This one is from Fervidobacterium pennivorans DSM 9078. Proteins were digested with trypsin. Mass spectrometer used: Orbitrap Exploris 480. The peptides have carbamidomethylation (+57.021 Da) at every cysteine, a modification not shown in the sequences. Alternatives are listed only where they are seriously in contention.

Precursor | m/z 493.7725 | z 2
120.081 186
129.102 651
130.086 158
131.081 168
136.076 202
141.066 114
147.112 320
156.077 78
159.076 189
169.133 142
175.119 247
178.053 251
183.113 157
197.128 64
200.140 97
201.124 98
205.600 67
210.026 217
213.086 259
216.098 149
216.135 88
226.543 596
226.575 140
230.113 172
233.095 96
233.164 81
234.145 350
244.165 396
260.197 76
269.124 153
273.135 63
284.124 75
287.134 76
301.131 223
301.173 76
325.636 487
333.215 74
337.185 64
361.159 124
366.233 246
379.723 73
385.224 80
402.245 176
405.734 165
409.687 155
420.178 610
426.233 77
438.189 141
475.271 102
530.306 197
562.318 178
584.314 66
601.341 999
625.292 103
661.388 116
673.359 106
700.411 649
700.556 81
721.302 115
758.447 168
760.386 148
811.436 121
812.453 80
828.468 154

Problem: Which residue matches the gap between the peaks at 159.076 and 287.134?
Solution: The interval measures 128.058 and matches glutamine (Q), residue mass 128.059.

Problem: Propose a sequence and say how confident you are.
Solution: ASQVAQNLR, probability 0.99

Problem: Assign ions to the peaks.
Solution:
601.341 y5
700.411 y6
175.119 y1
530.306 y4
159.076 b2
402.245 y3
131.081 a2
828.468 y7
269.124 b3-H2O
811.436 y7-NH3
141.066 b2-H2O
385.224 y3-NH3
287.134 b3
301.173 y5^2
584.314 y5-NH3

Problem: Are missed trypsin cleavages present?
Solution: None present.